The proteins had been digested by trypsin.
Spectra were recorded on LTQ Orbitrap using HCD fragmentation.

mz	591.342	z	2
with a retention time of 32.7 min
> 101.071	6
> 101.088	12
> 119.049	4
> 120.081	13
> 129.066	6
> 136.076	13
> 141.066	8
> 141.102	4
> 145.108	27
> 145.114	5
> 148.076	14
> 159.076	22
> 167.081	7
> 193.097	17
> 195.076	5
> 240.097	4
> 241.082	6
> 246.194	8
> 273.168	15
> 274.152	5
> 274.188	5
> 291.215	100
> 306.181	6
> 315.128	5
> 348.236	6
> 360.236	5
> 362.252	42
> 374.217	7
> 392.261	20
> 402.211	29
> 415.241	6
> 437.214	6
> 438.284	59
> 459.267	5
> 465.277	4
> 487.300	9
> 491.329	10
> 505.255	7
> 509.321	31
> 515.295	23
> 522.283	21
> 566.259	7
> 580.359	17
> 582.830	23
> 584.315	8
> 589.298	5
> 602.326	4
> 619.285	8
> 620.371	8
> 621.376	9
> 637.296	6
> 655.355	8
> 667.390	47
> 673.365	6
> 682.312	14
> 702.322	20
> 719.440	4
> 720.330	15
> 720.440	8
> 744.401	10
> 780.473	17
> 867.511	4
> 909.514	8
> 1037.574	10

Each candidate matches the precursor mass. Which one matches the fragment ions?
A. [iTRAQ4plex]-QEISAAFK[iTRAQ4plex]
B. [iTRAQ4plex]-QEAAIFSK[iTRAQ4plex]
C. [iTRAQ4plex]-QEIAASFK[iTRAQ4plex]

Answer: A, [iTRAQ4plex]-QEISAAFK[iTRAQ4plex]. In terms of matched b and y ions, the counts are 13 for A, 5 for B and 9 for C.

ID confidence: 99%
Peak assignments: y1 (291.22); y2 (438.28); y5 (667.39); y3 (509.32); b2 (402.21); cleaved tag (145.11); precursor-NH3^2+ (582.83); b3 (515.30); int(SA) (159.08); y4 (580.36); y6 (780.47); b1 (273.17); immonium F (120.08); b6 (744.40); a3 (487.30); y7 (909.51); b5-H2O (655.36); int(SA-H2O) (141.07); b4-H2O (584.32); a2 (374.22); immonium Q (101.07); b5 (673.37); y1-NH3 (274.19); b4 (602.33)